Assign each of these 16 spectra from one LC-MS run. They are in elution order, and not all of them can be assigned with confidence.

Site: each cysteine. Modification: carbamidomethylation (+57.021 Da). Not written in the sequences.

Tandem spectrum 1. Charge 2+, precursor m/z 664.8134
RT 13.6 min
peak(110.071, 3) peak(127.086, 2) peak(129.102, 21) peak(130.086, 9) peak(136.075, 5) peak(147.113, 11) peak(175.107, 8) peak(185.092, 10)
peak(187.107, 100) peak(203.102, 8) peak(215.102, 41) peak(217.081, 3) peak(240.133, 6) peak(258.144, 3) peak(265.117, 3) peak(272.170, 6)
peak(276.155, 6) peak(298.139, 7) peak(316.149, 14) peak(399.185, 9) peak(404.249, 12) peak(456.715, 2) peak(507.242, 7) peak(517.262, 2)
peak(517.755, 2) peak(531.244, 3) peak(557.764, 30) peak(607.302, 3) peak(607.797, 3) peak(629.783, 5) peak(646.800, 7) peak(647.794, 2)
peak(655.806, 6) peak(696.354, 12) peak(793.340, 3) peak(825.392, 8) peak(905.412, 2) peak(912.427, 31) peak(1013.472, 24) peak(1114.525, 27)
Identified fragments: [(147.11, "y1 +K"), (276.16, "y2 +E"), (404.25, "y3 +K"), (696.35, "y5 +YE"), (825.39, "y6 +E"), (912.43, "y7 +S"), (456.72, "y7^2"), (1013.47, "y8 +T"), (507.24, "y8^2"), (1114.53, "y9 +T"), (557.76, "y9^2"), (607.30, "y10^2 +V"), (215.10, "b2 +DV"), (316.15, "b3 +T"), (129.10, "y1-H2O"), (130.09, "y1-NH3"), (258.14, "y2-H2O"), (298.14, "b3-H2O"), (399.19, "b4-H2O"), (187.11, "a2"), (655.81, "prec-H2O^2"), (175.11, "internal-TT-CO"), (185.09, "internal-TT-H2O"), (203.10, "internal-TT"), (217.08, "internal-SE"), (136.08, "immonium Y")]
Putative peptide: DVTTSEYEKEK (confidence 99%)
Theoretical neutral mass: 1327.6143 Da
Share of listed intensity explained: 90%

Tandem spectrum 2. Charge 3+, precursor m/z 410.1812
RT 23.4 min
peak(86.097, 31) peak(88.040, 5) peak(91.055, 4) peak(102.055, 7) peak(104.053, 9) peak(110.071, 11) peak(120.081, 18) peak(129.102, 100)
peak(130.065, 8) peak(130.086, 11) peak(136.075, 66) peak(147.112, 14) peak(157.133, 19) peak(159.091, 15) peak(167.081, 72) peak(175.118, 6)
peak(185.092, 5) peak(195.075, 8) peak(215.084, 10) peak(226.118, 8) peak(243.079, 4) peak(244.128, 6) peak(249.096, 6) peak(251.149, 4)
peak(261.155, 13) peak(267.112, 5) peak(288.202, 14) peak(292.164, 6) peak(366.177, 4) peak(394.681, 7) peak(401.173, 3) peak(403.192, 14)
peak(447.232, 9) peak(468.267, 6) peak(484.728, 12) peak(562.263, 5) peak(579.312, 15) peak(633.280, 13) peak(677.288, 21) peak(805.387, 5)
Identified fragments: [(147.11, "y1 +K"), (261.16, "y2 +N"), (447.23, "y3 +W"), (562.26, "y4 +D"), (677.29, "y5 +D"), (805.39, "y6 +K"), (403.19, "y6^2"), (484.73, "y7^2 +Y"), (129.10, "y1-H2O"), (130.09, "y1-NH3"), (244.13, "y2-NH3"), (394.68, "y6-NH3^2"), (243.08, "b2-H2O"), (102.06, "a1"), (88.04, "immonium D"), (104.05, "immonium M"), (136.08, "immonium Y"), (159.09, "immonium W")]
Putative peptide: EMYKDDWNK (confidence 99%)
Theoretical neutral mass: 1227.5230 Da
Share of listed intensity explained: 54%

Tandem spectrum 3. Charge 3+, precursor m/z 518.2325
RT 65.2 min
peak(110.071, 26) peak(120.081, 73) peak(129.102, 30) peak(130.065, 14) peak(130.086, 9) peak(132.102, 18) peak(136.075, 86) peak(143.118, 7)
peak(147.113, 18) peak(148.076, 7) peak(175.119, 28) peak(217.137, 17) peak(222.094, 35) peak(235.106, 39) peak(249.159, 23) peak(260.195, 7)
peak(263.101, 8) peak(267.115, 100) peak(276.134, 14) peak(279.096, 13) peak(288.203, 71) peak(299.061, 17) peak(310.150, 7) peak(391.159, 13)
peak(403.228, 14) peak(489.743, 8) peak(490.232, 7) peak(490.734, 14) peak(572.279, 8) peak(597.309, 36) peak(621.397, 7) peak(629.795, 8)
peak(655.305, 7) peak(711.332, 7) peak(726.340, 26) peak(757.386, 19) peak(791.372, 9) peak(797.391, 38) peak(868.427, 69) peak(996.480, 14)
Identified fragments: [(175.12, "y1 +R"), (288.20, "y2 +L"), (403.23, "y3 +D"), (597.31, "y5 +GH"), (797.39, "y7 +AE"), (868.43, "y8 +A"), (996.48, "y9 +Q"), (572.28, "y10^2 +F"), (629.80, "y11^2 +D"), (711.33, "y12^2 +Y"), (489.74, "y9-H2O^2"), (490.23, "y9-NH3^2"), (267.12, "a2"), (235.11, "internal-DF-CO"), (263.10, "internal-DF"), (276.13, "internal-FQ"), (279.10, "internal-YD"), (391.16, "internal-DFQ"), (110.07, "immonium H"), (120.08, "immonium F"), (136.08, "immonium Y")]
Putative peptide: MYDFQAAEGHDLR (confidence 99%)
Theoretical neutral mass: 1551.6776 Da
Share of listed intensity explained: 70%

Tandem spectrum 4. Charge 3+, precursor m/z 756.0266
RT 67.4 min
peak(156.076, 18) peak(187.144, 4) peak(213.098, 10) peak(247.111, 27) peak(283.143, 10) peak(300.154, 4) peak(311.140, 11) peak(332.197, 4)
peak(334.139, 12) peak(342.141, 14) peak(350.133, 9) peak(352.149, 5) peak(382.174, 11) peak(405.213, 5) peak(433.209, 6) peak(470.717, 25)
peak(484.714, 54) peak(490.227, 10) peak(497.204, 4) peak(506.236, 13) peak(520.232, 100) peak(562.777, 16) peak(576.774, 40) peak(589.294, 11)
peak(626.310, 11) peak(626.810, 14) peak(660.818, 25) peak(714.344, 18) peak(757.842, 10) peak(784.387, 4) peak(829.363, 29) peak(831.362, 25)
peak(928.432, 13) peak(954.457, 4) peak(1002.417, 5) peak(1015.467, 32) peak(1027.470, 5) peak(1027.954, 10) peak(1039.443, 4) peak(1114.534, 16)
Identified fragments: [(156.08, "y1 +H"), (213.10, "y2 +G"), (342.14, "y3 +E"), (714.34, "y7"), (829.36, "y8 +N[+0.9840]"), (928.43, "y9 +V"), (1015.47, "y10 +S"), (1114.53, "y11 +V"), (831.36, "b8"), (484.71, "b9^2 +H"), (520.23, "b10^2 +A"), (576.77, "b11^2 +I"), (626.31, "b12^2 +V"), (660.82, "b13-H2O^2"), (954.46, "b19-NH3^2"), (300.15, "internal-IEG"), (626.81, "b12^2 M+1")]
Putative peptide: FSTHESAAHAIVSVN[+0.9840]GTTIEGH (confidence 99%)
Theoretical neutral mass: 2265.0662 Da
Share of listed intensity explained: 66%

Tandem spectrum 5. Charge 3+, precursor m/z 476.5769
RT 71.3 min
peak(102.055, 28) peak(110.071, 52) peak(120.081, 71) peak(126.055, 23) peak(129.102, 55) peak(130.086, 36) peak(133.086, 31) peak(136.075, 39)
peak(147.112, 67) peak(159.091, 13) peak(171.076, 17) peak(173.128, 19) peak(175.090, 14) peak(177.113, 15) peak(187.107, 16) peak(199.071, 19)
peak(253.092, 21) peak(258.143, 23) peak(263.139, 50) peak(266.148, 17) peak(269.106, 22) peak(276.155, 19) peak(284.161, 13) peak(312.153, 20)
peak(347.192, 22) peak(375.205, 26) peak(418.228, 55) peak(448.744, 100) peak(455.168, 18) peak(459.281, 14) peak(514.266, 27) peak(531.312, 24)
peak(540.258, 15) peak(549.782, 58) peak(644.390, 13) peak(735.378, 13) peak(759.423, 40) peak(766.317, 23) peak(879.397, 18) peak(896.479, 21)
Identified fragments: [(147.11, "y1 +K"), (276.16, "y2 +E"), (347.19, "y3 +A"), (418.23, "y4 +A"), (531.31, "y5 +I"), (644.39, "y6 +I"), (759.42, "y7 +D"), (896.48, "y8 +H"), (448.74, "y8^2"), (514.27, "y9^2 +M"), (549.78, "y10^2 +A"), (129.10, "y1-H2O"), (130.09, "y1-NH3"), (258.14, "y2-H2O"), (199.07, "b2-H2O"), (312.15, "b3-H2O"), (766.32, "b7-H2O"), (879.40, "b8-H2O"), (102.06, "a1"), (253.09, "internal-HD"), (269.11, "internal-MH"), (455.17, "internal-AMHD"), (110.07, "immonium H")]
Putative peptide: ESIAMHDIIAAEK (confidence 99%)
Theoretical neutral mass: 1426.7126 Da
Share of listed intensity explained: 66%

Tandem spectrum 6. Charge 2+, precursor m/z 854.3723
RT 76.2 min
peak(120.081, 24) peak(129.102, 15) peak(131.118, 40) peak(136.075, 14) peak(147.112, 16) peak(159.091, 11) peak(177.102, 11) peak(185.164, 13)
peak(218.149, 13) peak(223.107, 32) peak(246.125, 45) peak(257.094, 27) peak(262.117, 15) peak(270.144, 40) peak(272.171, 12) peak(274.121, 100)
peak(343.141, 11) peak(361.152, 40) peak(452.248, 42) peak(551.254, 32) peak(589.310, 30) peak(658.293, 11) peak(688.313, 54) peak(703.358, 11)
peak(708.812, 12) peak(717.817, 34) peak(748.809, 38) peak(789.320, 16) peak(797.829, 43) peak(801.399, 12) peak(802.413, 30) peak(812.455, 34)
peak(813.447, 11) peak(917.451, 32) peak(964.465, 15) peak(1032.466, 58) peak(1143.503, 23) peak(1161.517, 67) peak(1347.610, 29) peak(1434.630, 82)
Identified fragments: [(147.11, "y1 +K"), (218.15, "y2 +A"), (452.25, "y4 +SF"), (589.31, "y5 +H"), (703.36, "y6 +N"), (802.41, "y7 +V"), (917.45, "y8 +D"), (1032.47, "y9 +D"), (1161.52, "y10 +E"), (1347.61, "y11 +W"), (1434.63, "y12 +S"), (717.82, "y12^2"), (797.83, "y13^2 +C"), (274.12, "b2 +IC"), (361.15, "b3 +S"), (129.10, "y1-H2O"), (1143.50, "y10-H2O"), (708.81, "y12-H2O^2"), (789.32, "y13-NH3^2"), (343.14, "b3-H2O"), (246.13, "a2"), (120.08, "immonium F"), (159.09, "immonium W")]
Putative peptide: ICSWEDDVNHSFAK (confidence 99%)
Theoretical neutral mass: 1706.7359 Da
Share of listed intensity explained: 66%

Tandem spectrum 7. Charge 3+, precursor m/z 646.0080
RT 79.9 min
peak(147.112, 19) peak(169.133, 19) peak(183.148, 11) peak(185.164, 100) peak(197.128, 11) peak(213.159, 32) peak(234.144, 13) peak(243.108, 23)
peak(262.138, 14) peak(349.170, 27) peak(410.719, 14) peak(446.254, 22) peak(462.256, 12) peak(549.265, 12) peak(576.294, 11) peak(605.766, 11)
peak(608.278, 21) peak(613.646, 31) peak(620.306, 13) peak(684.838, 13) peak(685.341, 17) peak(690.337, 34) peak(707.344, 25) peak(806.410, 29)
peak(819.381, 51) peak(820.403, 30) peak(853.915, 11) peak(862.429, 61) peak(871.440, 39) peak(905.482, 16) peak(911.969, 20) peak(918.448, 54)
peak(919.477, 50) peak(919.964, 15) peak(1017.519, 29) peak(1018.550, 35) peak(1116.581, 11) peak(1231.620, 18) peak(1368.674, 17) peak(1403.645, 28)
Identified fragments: [(147.11, "y1 +K"), (262.14, "y2 +D"), (349.17, "y3 +S"), (462.26, "y4 +L"), (576.29, "y5 +N"), (690.34, "y6 +N"), (819.38, "y7 +E"), (918.45, "y8 +V"), (1017.52, "y9 +V"), (1116.58, "y10 +V"), (1231.62, "y11 +D"), (1368.67, "y12 +H"), (684.84, "y12^2"), (862.43, "y15^2 +NQL"), (911.97, "y16^2 +V"), (213.16, "b2 +LV"), (410.72, "b7^2"), (1018.55, "b9 +VV"), (853.92, "y15-NH3^2"), (185.16, "a2"), (243.11, "internal-NQ"), (685.34, "y12^2 M+1")]
Putative peptide: LVNQLHDVVVENNLSDK (confidence 99%)
Theoretical neutral mass: 1935.0062 Da
Share of listed intensity explained: 61%

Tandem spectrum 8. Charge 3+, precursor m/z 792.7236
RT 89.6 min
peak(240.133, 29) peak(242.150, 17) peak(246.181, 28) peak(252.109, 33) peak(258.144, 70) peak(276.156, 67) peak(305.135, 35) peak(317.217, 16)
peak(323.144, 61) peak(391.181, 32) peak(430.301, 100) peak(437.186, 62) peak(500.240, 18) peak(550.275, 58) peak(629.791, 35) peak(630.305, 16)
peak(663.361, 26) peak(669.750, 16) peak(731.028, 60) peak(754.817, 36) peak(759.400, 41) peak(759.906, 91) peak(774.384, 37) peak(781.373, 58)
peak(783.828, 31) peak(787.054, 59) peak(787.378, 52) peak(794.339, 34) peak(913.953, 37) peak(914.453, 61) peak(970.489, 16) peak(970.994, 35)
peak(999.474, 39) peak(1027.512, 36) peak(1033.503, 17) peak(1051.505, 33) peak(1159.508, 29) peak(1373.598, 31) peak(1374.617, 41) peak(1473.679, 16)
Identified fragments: [(276.16, "y2 +EK"), (391.18, "y3 +D"), (999.47, "y8"), (500.24, "y8^2"), (1159.51, "y9 +C"), (629.79, "y10^2 +V"), (1373.60, "y11 +D"), (913.95, "y15^2"), (970.49, "y16^2 +I"), (1027.51, "y17^2 +N"), (731.03, "y18^3 +H"), (323.14, "b3 +ANH"), (437.19, "b4 +N"), (550.28, "b5 +I"), (663.36, "b6 +L"), (258.14, "y2-H2O"), (630.31, "y5-H2O"), (305.14, "b3-H2O"), (774.38, "b7-NH3"), (787.05, "prec-NH3^3"), (242.15, "internal-LQ"), (252.11, "internal-NH"), (914.45, "y15^2 M+1"), (970.99, "y16^2 M+1")]
Putative peptide: ANHNILQIVDVCHDVEKDEK (confidence 99%)
Theoretical neutral mass: 2375.1540 Da
Share of listed intensity explained: 60%

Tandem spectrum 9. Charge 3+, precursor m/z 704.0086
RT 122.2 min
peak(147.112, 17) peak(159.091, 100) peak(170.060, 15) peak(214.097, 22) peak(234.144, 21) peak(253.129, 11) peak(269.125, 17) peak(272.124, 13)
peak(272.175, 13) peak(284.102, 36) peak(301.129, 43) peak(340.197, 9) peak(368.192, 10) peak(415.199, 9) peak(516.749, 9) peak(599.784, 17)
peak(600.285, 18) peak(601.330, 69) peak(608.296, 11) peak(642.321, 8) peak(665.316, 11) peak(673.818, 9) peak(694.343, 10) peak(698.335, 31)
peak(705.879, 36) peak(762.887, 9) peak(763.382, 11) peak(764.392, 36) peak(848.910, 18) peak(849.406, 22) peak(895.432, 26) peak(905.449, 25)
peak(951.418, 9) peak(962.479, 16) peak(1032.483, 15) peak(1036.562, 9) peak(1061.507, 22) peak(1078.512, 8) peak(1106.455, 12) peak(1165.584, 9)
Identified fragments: [(147.11, "y1 +K"), (234.14, "y2 +S"), (601.33, "y6"), (764.39, "y7 +Y"), (895.43, "y8 +M"), (1032.48, "y9 +H"), (516.75, "y9^2"), (762.89, "y13^2"), (848.91, "y15^2 +GD"), (905.45, "y16^2 +L"), (962.48, "y17^2 +N"), (301.13, "b2 +WN"), (608.30, "b10^2"), (673.82, "b11^2 +M"), (284.10, "b2-NH3"), (1061.51, "b9-NH3"), (599.78, "b10-NH3^2"), (698.34, "prec-NH3^3"), (269.13, "internal-PGN"), (368.19, "internal-PGNV"), (159.09, "immonium W"), (600.29, "b10-NH3^2 M+1"), (763.38, "y13^2 M+1"), (849.41, "y15^2 M+1")]
Putative peptide: WNLGDHELLHMYPGNVSK (confidence 99%)
Theoretical neutral mass: 2109.0102 Da
Share of listed intensity explained: 75%

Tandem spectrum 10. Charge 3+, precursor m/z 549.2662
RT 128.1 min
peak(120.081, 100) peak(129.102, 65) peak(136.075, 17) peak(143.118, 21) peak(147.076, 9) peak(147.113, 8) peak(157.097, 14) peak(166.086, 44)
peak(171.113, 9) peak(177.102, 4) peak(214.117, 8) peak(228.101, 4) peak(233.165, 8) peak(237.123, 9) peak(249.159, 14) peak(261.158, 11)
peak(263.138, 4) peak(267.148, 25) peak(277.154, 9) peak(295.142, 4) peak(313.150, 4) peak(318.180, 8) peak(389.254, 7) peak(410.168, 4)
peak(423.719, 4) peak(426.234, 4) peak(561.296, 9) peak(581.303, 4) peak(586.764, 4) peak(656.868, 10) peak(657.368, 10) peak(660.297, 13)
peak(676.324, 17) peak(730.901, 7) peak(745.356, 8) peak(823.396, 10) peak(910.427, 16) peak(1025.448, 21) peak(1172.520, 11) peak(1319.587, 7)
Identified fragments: [(147.11, "y1 +K"), (561.30, "y5"), (676.32, "y6 +D"), (910.43, "y8 +SF"), (1025.45, "y9 +D"), (1172.52, "y10 +F"), (586.76, "y10^2"), (1319.59, "y11 +F"), (660.30, "y11^2"), (745.36, "y13^2 +GI"), (157.10, "b2 +GV"), (214.12, "b3 +G"), (823.40, "b8"), (129.10, "a2"), (143.12, "internal-GI-CO"), (171.11, "internal-GI"), (233.17, "internal-IF-CO"), (261.16, "internal-IF"), (267.15, "internal-FF-CO"), (295.14, "internal-FF"), (318.18, "internal-GIF"), (410.17, "internal-FFD"), (120.08, "immonium F")]
Putative peptide: GVGIFFDSFDNDGKK (confidence 99%)
Theoretical neutral mass: 1644.7784 Da
Share of listed intensity explained: 71%

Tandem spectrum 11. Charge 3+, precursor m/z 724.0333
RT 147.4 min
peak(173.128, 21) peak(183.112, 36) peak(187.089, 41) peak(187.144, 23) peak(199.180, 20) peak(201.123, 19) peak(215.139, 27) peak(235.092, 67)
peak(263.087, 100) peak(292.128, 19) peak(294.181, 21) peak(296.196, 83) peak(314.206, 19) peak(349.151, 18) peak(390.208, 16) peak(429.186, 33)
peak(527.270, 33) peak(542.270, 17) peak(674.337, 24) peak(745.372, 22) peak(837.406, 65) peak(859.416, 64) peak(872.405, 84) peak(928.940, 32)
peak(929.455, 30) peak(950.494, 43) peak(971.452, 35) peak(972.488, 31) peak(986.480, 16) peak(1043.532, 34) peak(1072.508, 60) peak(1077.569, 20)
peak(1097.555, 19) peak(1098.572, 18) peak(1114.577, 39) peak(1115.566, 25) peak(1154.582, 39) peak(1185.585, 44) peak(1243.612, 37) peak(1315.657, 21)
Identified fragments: [(390.21, "y3 +QSR"), (527.27, "y4 +H"), (674.34, "y5 +F"), (745.37, "y6 +A"), (859.42, "y7 +N"), (972.49, "y8 +I"), (1043.53, "y9 +A"), (1114.58, "y10 +A"), (1243.61, "y11 +E"), (872.41, "y16^2"), (928.94, "y17^2 +L"), (201.12, "b2 +VT"), (314.21, "b3 +L"), (1097.56, "y10-NH3"), (183.11, "b2-H2O"), (296.20, "b3-H2O"), (173.13, "a2"), (187.14, "internal-TL-CO"), (215.14, "internal-TL")]
Putative peptide: VTLLN[+0.9840]GEQAEAAINAFHQSR (confidence 90%) / VTLLNGEQ[+0.9840]AEAAINAFHQSR (confidence 10%)
Too few site-determining ions to place the modification firmly.
Theoretical neutral mass: 2169.0814 Da
Share of listed intensity explained: 47%
Likely also present: MMITSQDVLHSW/2 at m/z 724.34, with b2 263.09, y2 292.13, y3 429.19, y4 542.27, y8 971.45, y9 1072.51, y10 1185.59

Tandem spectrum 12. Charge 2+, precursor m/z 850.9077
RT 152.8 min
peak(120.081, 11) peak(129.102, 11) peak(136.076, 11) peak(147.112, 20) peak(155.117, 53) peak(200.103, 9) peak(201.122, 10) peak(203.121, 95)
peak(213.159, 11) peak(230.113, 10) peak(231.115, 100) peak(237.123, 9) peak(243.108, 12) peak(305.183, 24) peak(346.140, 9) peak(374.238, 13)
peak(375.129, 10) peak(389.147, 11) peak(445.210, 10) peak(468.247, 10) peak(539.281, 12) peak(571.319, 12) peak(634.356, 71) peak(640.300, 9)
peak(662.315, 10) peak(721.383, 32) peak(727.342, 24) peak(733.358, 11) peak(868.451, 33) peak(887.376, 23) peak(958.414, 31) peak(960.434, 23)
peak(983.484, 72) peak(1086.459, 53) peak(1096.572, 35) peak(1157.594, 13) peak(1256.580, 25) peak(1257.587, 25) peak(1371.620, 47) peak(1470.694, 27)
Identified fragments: [(147.11, "y1 +K"), (374.24, "y3 +NI"), (634.36, "y5 +PY"), (721.38, "y6 +S"), (868.45, "y7 +F"), (983.48, "y8 +D"), (1096.57, "y9 +I"), (1256.58, "y10 +C"), (1371.62, "y11 +D"), (1470.69, "y12 +V"), (231.12, "b2 +VM"), (445.21, "b4 +VD"), (129.10, "y1-H2O"), (727.34, "y12-NH3^2"), (203.12, "a2"), (346.14, "internal-MVD"), (375.13, "internal-VDC"), (389.15, "internal-DCI"), (120.08, "immonium F"), (136.08, "immonium Y"), (1257.59, "y10 M+1")]
Putative peptide: VMVDCIDFSPYNIK (confidence 99%)
Theoretical neutral mass: 1699.7950 Da
Share of listed intensity explained: 67%

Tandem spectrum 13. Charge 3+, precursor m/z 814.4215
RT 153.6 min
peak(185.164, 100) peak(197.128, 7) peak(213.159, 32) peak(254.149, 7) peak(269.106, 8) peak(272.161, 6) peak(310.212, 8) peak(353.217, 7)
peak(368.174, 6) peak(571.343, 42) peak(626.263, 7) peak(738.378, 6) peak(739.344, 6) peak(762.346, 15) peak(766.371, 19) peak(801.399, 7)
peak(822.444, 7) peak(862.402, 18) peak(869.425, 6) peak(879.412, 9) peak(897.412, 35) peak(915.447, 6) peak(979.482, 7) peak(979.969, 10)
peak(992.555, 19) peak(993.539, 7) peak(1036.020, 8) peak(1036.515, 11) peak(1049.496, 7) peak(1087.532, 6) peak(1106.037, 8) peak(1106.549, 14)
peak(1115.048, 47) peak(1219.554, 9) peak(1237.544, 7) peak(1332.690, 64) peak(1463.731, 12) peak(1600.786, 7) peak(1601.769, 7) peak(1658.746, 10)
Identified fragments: [(571.34, "y6"), (822.44, "y8 +NH"), (992.56, "y10 +GI"), (1332.69, "y13 +PQN[+0.9840]"), (1463.73, "y14 +M"), (1600.79, "y15 +H"), (979.48, "y18^2 +EEV"), (1036.02, "y19^2 +L"), (1115.05, "y21^2 +GT"), (213.16, "b2 +VI"), (1106.04, "y21-H2O^2"), (1106.55, "y21-NH3^2"), (353.22, "b4-H2O"), (801.40, "b15-H2O^2"), (185.16, "a2"), (254.15, "internal-IGT-H2O"), (269.11, "internal-HM"), (272.16, "internal-IGT"), (368.17, "internal-VHM"), (1036.52, "y19^2 M+1")]
Putative peptide: VIGTLEEVHMPQN[+0.9840]GINHPGITAL (confidence 75%) / VIGTLEEVHMPQ[+0.9840]NGINHPGITAL (confidence 10%)
Too few site-determining ions to place the modification firmly.

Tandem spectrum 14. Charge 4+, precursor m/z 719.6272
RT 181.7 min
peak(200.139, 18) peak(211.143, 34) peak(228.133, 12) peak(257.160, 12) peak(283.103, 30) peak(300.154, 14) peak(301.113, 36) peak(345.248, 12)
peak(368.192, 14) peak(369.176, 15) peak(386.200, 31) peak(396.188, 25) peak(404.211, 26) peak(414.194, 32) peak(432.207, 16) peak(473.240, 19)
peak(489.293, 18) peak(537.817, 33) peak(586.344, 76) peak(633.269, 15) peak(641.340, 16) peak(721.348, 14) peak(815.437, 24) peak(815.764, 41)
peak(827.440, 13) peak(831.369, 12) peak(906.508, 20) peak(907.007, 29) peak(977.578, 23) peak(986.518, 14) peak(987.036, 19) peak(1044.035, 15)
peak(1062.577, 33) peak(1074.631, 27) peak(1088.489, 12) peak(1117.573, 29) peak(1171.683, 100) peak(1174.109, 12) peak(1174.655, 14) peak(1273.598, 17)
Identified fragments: [(345.25, "y3 +VVK"), (977.58, "y9"), (489.29, "y9^2"), (1074.63, "y10 +P"), (537.82, "y10^2"), (1171.68, "y11 +P"), (586.34, "y11^2"), (906.51, "y17^2"), (986.52, "y18^2 +C"), (1044.04, "y19^2 +D"), (1117.57, "y20^2 +F"), (1174.11, "y21^2 +L"), (815.44, "y22^3 +P"), (432.21, "b5"), (301.11, "b4-H2O"), (414.19, "b5-H2O"), (404.21, "a5"), (211.14, "internal-LP"), (257.16, "internal-AGK"), (473.24, "internal-PLFD"), (633.27, "internal-PLFDC"), (641.34, "internal-PTWAGK"), (815.76, "y22^3 M+1"), (907.01, "y17^2 M+1")]
Putative peptide: SGSSLPLFDCPTWAGKPPPGLHLDVVK (confidence 90%)
Theoretical neutral mass: 2874.4738 Da
Share of listed intensity explained: 70%

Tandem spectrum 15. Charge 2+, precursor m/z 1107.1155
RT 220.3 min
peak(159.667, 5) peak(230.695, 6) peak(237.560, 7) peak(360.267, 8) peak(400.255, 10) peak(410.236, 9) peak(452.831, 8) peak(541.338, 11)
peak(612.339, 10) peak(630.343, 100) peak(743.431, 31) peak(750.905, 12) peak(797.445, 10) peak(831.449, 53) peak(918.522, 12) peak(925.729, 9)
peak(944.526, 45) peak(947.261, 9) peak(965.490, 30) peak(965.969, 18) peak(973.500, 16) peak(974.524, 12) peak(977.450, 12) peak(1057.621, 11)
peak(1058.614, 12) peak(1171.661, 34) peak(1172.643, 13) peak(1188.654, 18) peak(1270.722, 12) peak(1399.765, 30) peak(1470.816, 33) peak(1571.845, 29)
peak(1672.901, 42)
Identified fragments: [(630.34, "y5"), (1171.66, "y10"), (1270.72, "y11 +V"), (1399.77, "y12 +E"), (1571.85, "y14 +TA"), (1672.90, "y15 +T"), (541.34, "b6"), (743.43, "b8 +TT"), (1470.82, "b15"), (612.34, "y5-H2O"), (410.24, "b5-H2O")]
Putative peptide: GVASLLTTAEVVVTEIPKEEK (confidence 90%)
Theoretical neutral mass: 2212.2202 Da
Share of listed intensity explained: 50%

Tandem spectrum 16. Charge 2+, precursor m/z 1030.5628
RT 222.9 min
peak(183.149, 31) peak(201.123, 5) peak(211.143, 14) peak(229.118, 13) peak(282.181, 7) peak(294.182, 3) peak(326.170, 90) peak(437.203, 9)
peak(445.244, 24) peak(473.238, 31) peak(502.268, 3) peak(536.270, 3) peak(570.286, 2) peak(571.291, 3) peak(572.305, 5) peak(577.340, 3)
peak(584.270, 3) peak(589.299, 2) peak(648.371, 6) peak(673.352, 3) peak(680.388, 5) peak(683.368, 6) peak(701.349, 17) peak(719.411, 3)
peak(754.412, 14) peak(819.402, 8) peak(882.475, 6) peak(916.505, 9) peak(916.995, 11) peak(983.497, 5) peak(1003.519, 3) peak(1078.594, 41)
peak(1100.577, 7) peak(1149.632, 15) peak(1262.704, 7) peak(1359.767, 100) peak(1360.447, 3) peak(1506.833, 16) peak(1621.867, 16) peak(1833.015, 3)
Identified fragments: [(577.34, "y5"), (648.37, "y6 +A"), (719.41, "y7 +A"), (882.48, "y8 +Y"), (1078.59, "y10 +PV"), (1149.63, "y11 +A"), (1262.70, "y12 +I"), (1359.77, "y13 +P"), (680.39, "y13^2"), (1506.83, "y14 +F"), (1621.87, "y15 +D"), (916.51, "y17^2 +PI"), (229.12, "b2 +VE"), (326.17, "b3 +P"), (701.35, "b6 +IDF"), (536.27, "b5-H2O"), (201.12, "a2"), (673.35, "a6"), (183.15, "internal-PI-CO"), (211.14, "internal-PI"), (282.18, "internal-PIA"), (473.24, "internal-PIDF"), (502.27, "internal-PVYAA"), (589.30, "internal-PVYAAS")]
Putative peptide: VEPIDFPIAPVYAASMVLK (confidence 99%)
Theoretical neutral mass: 2059.1064 Da
Share of listed intensity explained: 80%

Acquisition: The sample is from Homo sapiens. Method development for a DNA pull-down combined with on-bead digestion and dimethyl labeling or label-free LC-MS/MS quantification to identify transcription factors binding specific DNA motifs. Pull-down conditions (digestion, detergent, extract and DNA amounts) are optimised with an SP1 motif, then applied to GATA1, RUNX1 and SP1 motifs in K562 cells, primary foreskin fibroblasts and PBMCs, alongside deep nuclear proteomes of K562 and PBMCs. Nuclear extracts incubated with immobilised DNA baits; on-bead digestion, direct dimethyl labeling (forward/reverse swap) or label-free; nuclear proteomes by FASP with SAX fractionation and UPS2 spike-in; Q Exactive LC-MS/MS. The sample: strain: K562; treatment: none (nuclear proteome); extract: nuclear extract, FASP digest; method: label-free, SAX fractionation; fraction: SAX pH 5. Method used for fragmentation: HCD.